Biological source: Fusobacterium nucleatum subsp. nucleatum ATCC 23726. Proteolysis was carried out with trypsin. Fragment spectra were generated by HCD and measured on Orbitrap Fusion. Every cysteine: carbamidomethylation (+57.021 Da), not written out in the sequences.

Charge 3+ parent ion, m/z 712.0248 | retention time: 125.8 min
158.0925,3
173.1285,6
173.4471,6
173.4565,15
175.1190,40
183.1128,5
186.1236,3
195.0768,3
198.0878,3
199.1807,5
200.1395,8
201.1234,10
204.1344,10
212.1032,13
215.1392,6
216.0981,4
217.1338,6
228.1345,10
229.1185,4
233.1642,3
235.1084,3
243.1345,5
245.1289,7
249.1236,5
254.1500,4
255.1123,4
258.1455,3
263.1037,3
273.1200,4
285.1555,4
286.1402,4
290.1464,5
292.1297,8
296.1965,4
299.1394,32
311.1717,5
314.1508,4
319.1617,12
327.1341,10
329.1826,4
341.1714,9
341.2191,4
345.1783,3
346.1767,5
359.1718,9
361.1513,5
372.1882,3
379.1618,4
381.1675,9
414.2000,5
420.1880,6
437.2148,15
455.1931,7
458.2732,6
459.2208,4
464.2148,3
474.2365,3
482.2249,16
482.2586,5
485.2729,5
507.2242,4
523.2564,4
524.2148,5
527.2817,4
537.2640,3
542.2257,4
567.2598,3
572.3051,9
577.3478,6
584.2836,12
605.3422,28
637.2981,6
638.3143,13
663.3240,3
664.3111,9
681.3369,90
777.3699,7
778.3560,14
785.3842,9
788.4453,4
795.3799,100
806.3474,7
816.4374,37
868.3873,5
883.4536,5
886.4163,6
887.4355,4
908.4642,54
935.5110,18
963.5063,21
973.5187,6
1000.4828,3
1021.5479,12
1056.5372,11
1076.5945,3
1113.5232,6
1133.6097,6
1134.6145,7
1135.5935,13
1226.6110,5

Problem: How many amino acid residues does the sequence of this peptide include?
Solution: 18 residues long.

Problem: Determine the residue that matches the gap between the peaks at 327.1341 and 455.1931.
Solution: gap=128.0590; residue=glutamine (Q); residue mass=128.0586

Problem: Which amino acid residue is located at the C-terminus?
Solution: R, that is, arginine.

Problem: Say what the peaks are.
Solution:
795.3799: y6
681.3369: y5
908.4642: y7
175.1190: y1
299.1394: a2
437.2148: y3
778.3560: y6-NH3
1135.5935: y9
212.1032: int NP
584.2836: y4
1021.5479: y8
327.1341: b2
228.1345: int LN
201.1234: int SL
664.3111: y5-NH3
341.1714: y5 2+
359.1718: int NPF
200.1395: int LN-CO
292.1297: int YQ
245.1289: int PF
777.3699: y6-H2O
455.1931: b3
420.1880: y3-NH3
217.1338: int PF-CO
1113.5232: b10
173.1285: int SL-CO
637.2981: b5-H2O
868.3873: b8-H2O
290.1464: y2
361.1513: int YQS-H2O
524.2148: b4-H2O
311.1717: int QSL-H2O
1226.6110: b11
183.1128: int SL-H2O
329.1826: int QSL
341.2191: int LNL
285.1555: int GLN
216.0981: int QS
379.1618: int YQS
507.2242: int PFFD
273.1200: y2-NH3
542.2257: b4
263.1037: int FD
235.1084: int FD-CO
198.0878: int QS-H2O
345.1783: int LSSG
158.0925: y1-NH3
258.1455: int SGL
663.3240: y5-H2O
372.1882: int SGLN
567.2598: y4-NH3

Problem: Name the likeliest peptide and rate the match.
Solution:
1. YYQSLSSGLNLINPFFDR (99%)